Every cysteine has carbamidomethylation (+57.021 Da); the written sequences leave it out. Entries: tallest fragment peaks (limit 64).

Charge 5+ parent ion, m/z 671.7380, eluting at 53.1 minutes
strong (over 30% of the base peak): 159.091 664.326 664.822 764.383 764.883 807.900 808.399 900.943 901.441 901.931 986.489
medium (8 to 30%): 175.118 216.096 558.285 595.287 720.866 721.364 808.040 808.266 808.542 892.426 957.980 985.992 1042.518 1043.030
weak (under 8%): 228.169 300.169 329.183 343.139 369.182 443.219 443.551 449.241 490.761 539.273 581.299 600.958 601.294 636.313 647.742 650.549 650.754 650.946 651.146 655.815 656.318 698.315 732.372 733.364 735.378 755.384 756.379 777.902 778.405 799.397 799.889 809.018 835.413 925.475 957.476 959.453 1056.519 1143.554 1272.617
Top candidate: VKYKENYMSQLGIWSSIPDRPEHFHHR
Probability correct: 0.99
Competing matches: none in contention
Modified residues: none; Calculated mass: 3353.6516 Da; Precursor mass error: +0.6 ppm; Explained intensity: 82%; Bond coverage: 17 of 26; Protein: Nebulin (Neb, A0A571BF58); Taxon: Mus musculus; Neutral mass: 3353.654 Da
Peak labels: immonium W 159.091, y1 175.118, internal-SQ 216.096, b2 228.169, internal-IW 300.169, internal-SQL 329.183, y10+++ 443.219, y10+++ isotope 443.551, y3 449.241, y8++ 558.285, internal-PDRPE 595.287, y14+++ 600.958, y14+++ isotope 601.294, b10++ 636.313, y10-NH3++ 655.815, y10-NH3++ isotope 656.318, y10++ 664.326, y10++ isotope 664.822, y11++ 720.866, b12++ 721.364, y5 733.364, y12-H2O++ 755.384, y12++ 764.383, y12++ isotope 764.883, b13++ 777.902, b13++ isotope 778.405, b20+++ 799.397, y13++ 807.900, y13++ isotope 808.399, y14-NH3++ 892.426, y14++ 900.943, y14++ isotope 901.441, b7 925.475, y15++ 957.476, b16++ 957.980, y7 959.453, y16++ 985.992, y16++ isotope 986.489, y17++ 1042.518, b8 1056.519, b9 1143.554

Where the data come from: organism=Mus musculus. Sample details: material: tibialis anterior muscle (pooled); extract: diGly (K-ε-GG) ubiquitin remnant peptide enrichment. Digestion: trypsin. Data were collected with HCD fragmentation on Orbitrap Fusion Lumos.